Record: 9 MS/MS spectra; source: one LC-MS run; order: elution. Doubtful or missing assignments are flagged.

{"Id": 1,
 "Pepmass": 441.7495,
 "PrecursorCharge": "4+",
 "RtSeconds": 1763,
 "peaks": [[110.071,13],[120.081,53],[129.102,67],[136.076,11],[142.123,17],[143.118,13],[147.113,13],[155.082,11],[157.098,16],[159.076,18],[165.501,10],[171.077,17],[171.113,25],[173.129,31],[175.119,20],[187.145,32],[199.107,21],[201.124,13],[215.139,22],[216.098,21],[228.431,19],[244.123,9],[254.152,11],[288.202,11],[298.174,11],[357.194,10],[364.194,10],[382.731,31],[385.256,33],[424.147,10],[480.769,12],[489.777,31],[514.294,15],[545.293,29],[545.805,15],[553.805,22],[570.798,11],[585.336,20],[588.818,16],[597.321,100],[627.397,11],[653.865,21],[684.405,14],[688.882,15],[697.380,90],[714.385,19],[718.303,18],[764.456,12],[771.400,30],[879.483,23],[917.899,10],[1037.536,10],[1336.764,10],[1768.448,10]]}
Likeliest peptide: LTGVSISQVN(deam)HNKPLR (99%)
Elemental formula: C76H130N24O24
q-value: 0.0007
Precursor neutral mass: 1762.969 Da
Interpreted peaks: immonium H at 110.071, int(GV-CO) at 129.102, int(GV) at 157.098, int(TG) at 159.076, int(SI-CO) at 173.129, y1 at 175.119, a2 at 187.145, int(SI) at 201.124, b2 at 215.139, int(SQ) at 216.098, b3-H2O at 254.152, y2 at 288.202, y6²⁺ at 382.731, y3 at 385.256, y8²⁺ at 489.777, y9-NH3²⁺ at 545.293, y9²⁺ at 553.805, y10-NH3²⁺ at 588.818, y10²⁺ at 597.321, y5 at 627.397, y11²⁺ at 653.865, y12²⁺ at 697.380, y6 at 764.456, y7 at 879.483

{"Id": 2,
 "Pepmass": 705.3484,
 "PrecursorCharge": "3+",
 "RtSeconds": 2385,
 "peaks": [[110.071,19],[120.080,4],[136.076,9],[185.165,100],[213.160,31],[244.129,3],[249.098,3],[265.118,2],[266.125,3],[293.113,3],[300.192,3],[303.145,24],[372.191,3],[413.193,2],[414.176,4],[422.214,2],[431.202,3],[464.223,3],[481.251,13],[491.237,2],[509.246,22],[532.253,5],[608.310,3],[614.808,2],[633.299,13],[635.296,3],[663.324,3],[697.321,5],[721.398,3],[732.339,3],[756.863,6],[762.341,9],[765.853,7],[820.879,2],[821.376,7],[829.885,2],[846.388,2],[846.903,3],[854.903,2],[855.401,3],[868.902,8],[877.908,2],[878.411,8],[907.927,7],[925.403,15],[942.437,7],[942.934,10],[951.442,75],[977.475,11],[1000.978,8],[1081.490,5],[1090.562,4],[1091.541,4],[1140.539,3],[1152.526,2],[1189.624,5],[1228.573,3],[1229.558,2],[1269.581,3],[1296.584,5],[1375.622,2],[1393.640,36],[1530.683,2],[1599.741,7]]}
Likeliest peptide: LVSGVQHPGSAGVYETTQHF (99%)
Elemental formula: C94H140N26O30
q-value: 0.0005
Protein match: Protein ERGIC-53 (Lman1, Q62902)
Precursor neutral mass: 2113.023 Da
Termini: one end was not made by the enzyme
Interpreted peaks: immonium H at 110.071, immonium F at 120.080, immonium Y at 136.076, a2 at 185.165, b2 at 213.160, int(VSG) at 244.129, int(YE-CO) at 265.118, int(QH) at 266.125, int(YE) at 293.113, b3 at 300.192, y2 at 303.145, y3-H2O at 413.193, y3-NH3 at 414.176, int(GVQH) at 422.214, y3 at 431.202, y4 at 532.253, y5 at 633.299, y13²⁺ at 697.321, b7 at 721.398, y6 at 762.341, y14²⁺ at 765.853, y15-H2O²⁺ at 820.879, y15-NH3²⁺ at 821.376, y15²⁺ at 829.885, y17²⁺ at 907.927, y7 at 925.403, y18-H2O²⁺ at 942.437, y18-NH3²⁺ at 942.934, y18²⁺ at 951.442, y19²⁺ at 1000.978, y9 at 1081.490, b12 at 1090.562, y10 at 1152.526, b13 at 1189.624, y12 at 1296.584, y13-H2O at 1375.622, y13 at 1393.640, y14 at 1530.683

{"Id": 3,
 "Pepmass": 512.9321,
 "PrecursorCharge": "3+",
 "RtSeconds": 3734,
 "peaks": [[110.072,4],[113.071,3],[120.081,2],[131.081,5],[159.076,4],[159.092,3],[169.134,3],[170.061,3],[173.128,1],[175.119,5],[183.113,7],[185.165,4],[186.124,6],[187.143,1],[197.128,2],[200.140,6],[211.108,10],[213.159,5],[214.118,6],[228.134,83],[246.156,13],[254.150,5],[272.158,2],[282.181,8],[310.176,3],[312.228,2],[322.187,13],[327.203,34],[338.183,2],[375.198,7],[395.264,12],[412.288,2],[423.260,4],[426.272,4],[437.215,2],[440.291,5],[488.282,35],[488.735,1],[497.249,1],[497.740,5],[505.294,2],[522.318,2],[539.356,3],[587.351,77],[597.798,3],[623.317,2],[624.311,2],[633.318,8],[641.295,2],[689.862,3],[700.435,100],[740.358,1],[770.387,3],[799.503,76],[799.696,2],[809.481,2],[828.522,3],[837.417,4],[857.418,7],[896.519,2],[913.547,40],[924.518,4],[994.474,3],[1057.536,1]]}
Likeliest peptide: GTLASIHSFSVN(deam)FR (90%)
Elemental formula: C69H105N19O21
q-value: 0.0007
Protein match: Bone marrow proteoglycan (Prg2, Q63189)
Precursor neutral mass: 1535.774 Da
Interpreted peaks: immonium H at 110.072, immonium F at 120.081, a2 at 131.081, b2 at 159.076, y1 at 175.119, b3-H2O at 254.150, b3 at 272.158, y2 at 322.187, b8-H2O²⁺ at 375.198, y3 at 437.215, y8-H2O²⁺ at 488.735, y8²⁺ at 497.740, y10²⁺ at 597.798, y5 at 623.317, y11-H2O²⁺ at 624.311, y11²⁺ at 633.318, y12²⁺ at 689.862, y6 at 770.387, y7 at 857.418, y8 at 994.474

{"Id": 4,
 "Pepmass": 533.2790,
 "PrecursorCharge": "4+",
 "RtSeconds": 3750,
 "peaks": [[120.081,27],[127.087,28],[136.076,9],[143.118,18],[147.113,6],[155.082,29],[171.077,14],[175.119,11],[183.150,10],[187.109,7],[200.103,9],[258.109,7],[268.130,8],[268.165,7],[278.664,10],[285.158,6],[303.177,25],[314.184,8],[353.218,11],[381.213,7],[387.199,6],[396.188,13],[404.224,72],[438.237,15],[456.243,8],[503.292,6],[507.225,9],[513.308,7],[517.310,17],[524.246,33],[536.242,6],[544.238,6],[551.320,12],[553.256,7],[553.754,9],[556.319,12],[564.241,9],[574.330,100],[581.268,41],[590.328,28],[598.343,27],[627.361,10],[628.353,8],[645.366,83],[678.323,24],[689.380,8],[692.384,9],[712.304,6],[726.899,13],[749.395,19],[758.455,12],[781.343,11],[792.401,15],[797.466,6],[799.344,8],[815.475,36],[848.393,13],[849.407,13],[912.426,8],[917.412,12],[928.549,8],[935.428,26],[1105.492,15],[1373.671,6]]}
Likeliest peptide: GPP(ox)GAQGPP(ox)GSP(ox)GPLGIAGLTGAR (65%) / something unlisted (35%)
Precursor neutral mass: 2129.087 Da
Interpreted peaks: a2 at 127.087, b2 at 155.082, int(P(ox)G) at 171.077, y1 at 175.119, int(AQ) at 200.103, int(P(ox)GS) at 258.109, b3 at 268.130, int(GPL) at 268.165, y6-H2O²⁺ at 278.664, y3 at 303.177, y7-H2O²⁺ at 314.184, int(P(ox)GPL) at 381.213, y4-NH3 at 387.199, b5 at 396.188, y4 at 404.224, int(P(ox)GPLG) at 438.237, b6-NH3 at 507.225, y11²⁺ at 513.308, y5 at 517.310, b6 at 524.246, int(P(ox)GPLGI) at 551.320, y6-H2O at 556.319, b7-NH3 at 564.241, y6 at 574.330, b7 at 581.268, y13²⁺ at 598.343, y7-H2O at 627.361, y7 at 645.366, b8 at 678.323, y16²⁺ at 726.899, y8 at 758.455, y9-H2O at 797.466, y9 at 815.475, b10 at 848.393, b11-H2O at 917.412, y10 at 928.549, b11 at 935.428, b13 at 1105.492

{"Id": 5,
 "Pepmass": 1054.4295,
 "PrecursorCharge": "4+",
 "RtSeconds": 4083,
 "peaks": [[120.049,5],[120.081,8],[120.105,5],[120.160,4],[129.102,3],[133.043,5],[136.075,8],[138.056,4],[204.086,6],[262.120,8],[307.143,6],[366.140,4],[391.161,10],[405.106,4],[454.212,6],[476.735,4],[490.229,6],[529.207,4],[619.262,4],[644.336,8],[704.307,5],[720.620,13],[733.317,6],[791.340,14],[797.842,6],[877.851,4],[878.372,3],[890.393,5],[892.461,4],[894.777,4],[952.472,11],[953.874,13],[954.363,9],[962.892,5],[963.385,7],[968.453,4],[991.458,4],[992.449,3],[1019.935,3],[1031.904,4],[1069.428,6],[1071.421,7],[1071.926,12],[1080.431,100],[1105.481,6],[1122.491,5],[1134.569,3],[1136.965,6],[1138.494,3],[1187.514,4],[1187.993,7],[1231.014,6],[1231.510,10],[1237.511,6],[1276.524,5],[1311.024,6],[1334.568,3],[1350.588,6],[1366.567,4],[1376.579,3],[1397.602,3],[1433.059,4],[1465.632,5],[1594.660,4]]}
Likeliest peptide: FNEVSQKC(cam)EDIDEC(cam)STIPGVC(cam)DGGEC(cam)TNTVSSYFC(cam)K + a sodium ion in place of a proton (+21.982 Da) (site open) (90%)
Protein match: Fibrillin-1 (Fbn1, A6HPX0)
Precursor neutral mass: 4213.689 Da
Interpreted peaks: immonium F at 120.081, y1-H2O at 129.102, immonium C(cam) at 133.043, immonium Y at 136.075, b2 at 262.120, y2 at 307.143, b3 at 391.161, int(C(cam)ED) at 405.106, y3 at 454.212, b4 at 490.229, b10²⁺ at 619.262, y5 at 704.307, b12²⁺ at 733.317, y6 at 791.340, b13²⁺ at 797.842, b14²⁺ at 877.851, y7 at 890.393, b16-H2O²⁺ at 962.892, b16-NH3²⁺ at 963.385, y8 at 991.458, b17-NH3²⁺ at 1019.935, y18²⁺ at 1031.904, y19-H2O²⁺ at 1071.421, y19-NH3²⁺ at 1071.926, y19²⁺ at 1080.431, y9 at 1105.481, b9 at 1122.491, y20²⁺ at 1136.965, y21²⁺ at 1187.514, y22²⁺ at 1231.014, y22²⁺+i at 1231.510, b10 at 1237.511, y23²⁺ at 1311.024, b11 at 1350.588, y11 at 1366.567, y25²⁺ at 1433.059, b12 at 1465.632, b13 at 1594.660

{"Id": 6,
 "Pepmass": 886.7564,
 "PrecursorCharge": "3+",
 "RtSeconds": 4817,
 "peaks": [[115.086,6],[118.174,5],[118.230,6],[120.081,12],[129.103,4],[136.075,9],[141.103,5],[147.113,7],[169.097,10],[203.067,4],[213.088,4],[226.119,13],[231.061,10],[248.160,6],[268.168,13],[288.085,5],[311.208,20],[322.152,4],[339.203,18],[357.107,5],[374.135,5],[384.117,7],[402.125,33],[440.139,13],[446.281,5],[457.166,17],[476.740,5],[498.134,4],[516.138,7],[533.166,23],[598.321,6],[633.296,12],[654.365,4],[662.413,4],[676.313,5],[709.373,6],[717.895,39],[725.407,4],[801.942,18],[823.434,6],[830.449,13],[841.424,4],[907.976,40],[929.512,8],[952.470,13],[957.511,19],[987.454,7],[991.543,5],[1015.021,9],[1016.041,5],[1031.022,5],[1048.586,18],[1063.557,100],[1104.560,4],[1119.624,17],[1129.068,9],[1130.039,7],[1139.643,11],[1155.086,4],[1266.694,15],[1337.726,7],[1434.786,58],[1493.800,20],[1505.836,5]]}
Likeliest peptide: DN(deam)GNMPDVPSHPQEPLGPSLEWLK (50%) / DN(deam)GNMPDVPSHPQEPLGPSLEWIK (50%)
These differ only by I and L, which have the same mass.
Precursor neutral mass: 2657.247 Da
Interpreted peaks, assuming the first: y1-H2O at 129.103, y1 at 147.113, a2 at 203.067, int(PD) at 213.088, int(PQ) at 226.119, b2 at 231.061, int(PLG) at 268.168, b3 at 288.085, int(PSH) at 322.152, b4-H2O at 384.117, b4 at 402.125, y3 at 446.281, b5-NH3 at 516.138, b5 at 533.166, int(PDVPSH) at 633.296, y16²⁺ at 907.976, y8 at 929.512, y17²⁺ at 957.511, y18²⁺ at 1015.021, y19²⁺ at 1063.557, y20²⁺ at 1129.068, y10 at 1139.643, y13 at 1493.800

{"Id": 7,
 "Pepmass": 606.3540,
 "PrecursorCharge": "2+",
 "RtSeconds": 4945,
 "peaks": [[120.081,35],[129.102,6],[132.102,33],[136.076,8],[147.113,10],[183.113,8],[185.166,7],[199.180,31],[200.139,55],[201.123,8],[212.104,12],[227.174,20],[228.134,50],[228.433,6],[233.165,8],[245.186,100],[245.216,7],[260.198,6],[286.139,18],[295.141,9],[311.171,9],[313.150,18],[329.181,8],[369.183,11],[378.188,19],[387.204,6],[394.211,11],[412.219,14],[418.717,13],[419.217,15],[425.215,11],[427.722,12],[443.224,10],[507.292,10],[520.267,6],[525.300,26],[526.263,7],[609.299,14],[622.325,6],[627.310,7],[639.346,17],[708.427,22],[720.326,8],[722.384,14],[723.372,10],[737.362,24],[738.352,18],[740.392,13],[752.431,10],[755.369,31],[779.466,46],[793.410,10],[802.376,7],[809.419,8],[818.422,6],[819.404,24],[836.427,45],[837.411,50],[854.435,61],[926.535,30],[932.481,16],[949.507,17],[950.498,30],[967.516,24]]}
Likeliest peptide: NLTNPNTVIIL (99%)
Elemental formula: C54H94N14O17
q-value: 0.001
Protein match: Ras-related protein Rab-14 (Rab14, P61107)
Precursor neutral mass: 1210.693 Da
Termini: one end was not made by the enzyme
Interpreted peaks: y1 at 132.102, int(TV-H2O) at 183.113, a2 at 200.139, int(TV) at 201.123, int(NP) at 212.104, y2-H2O at 227.174, b2 at 228.134, y2 at 245.186, int(TNP-H2O) at 295.141, b3-H2O at 311.171, int(TNP) at 313.150, b3 at 329.181, int(PNTV) at 412.219, b4-H2O at 425.215, b4 at 443.224, int(PNTVI) at 525.300, b7-H2O at 737.362, b7 at 755.369, b8-H2O at 836.427, b8-NH3 at 837.411, b8 at 854.435, b9-H2O at 949.507, b9-NH3 at 950.498, b9 at 967.516

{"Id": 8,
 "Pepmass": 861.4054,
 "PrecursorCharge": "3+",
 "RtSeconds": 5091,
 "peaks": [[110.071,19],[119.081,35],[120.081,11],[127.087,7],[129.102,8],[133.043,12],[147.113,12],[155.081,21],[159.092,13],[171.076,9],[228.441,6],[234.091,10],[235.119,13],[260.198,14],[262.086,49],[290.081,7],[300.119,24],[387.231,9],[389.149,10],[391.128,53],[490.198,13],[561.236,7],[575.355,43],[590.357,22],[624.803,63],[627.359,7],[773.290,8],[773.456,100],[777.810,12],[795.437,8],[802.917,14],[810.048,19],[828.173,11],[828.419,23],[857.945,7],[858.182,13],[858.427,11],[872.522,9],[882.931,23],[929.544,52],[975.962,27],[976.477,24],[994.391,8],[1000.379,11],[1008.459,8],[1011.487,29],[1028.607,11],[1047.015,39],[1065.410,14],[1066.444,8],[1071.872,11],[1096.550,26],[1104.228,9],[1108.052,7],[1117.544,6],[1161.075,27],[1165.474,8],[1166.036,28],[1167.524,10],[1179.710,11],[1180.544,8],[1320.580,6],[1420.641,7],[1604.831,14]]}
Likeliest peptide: TC(cam)EVAAWC(cam)PVENDVGVPTPAFLK plus a sodium ion in place of a proton (+21.982 Da), site not determined (90%)
Protein match: P2X purinoceptor 4 (P2rx4, P51577)
Precursor neutral mass: 2581.194 Da
Interpreted peaks: immonium F at 120.081, y1-H2O at 129.102, immonium C(cam) at 133.043, y1 at 147.113, immonium W at 159.092, a2 at 234.091, y2 at 260.198, b2 at 262.086, int(C(cam)E) at 290.081, y7²⁺ at 387.231, int(C(cam)EV) at 389.149, b3 at 391.128, b4 at 490.198, b5 at 561.236, y5 at 575.355, y7 at 773.456, y15²⁺ at 802.917, y8 at 872.522, y16²⁺ at 882.931, y9 at 929.544, y17²⁺ at 975.962, y18²⁺ at 1011.487, y10 at 1028.607, y19²⁺ at 1047.015, y20²⁺ at 1096.550, y21²⁺ at 1161.075, y15 at 1604.831

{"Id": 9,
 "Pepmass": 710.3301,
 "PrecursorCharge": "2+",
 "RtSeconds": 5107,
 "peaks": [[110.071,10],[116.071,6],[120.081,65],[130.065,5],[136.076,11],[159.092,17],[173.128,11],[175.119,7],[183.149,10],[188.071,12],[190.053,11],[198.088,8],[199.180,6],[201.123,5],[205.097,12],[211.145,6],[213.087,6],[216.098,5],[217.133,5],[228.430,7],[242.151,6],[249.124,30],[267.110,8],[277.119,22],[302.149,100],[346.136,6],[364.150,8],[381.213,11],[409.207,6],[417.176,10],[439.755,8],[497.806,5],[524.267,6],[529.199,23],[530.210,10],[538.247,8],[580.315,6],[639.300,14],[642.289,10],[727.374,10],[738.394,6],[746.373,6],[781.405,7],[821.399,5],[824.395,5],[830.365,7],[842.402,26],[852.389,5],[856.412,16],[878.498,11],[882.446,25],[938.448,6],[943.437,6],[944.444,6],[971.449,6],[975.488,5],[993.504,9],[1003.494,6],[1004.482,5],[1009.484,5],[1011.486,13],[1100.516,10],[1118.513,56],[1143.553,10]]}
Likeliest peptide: FESIIHEFDPW (99%)
Elemental formula: C69H90N14O19
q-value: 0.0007
Precursor neutral mass: 1418.646 Da
Termini: one end was not made by the enzyme
Interpreted peaks: immonium H at 110.071, immonium F at 120.081, immonium W at 159.092, int(SI-CO) at 173.128, int(SI) at 201.123, y1 at 205.097, int(DP) at 213.087, a2 at 249.124, int(HE) at 267.110, b2 at 277.119, y2 at 302.149, b3-H2O at 346.136, b3 at 364.150, y3 at 417.176, b6 at 727.374, b7 at 856.412, y7 at 943.437, y7+i at 944.444, a8 at 975.488, b8 at 1003.494, b9-H2O at 1100.516, b9 at 1118.513, y9 at 1143.553

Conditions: Species: Rattus norvegicus. The study profiles the proteins in two decellularized rat-derived scaffolds to judge their capacity to induce vascular regeneration as vascular grafts. It compares a decellularized polycaprolactone fiber skeleton reinforced biotube with decellularized thoracic artery using label-free proteomics. Recorded for this sample: material: decellularized polycaprolactone fiber reinforced biotube. Digestion of the proteins employed trypsin. Fragmentation: HCD; instrument: Orbitrap Fusion.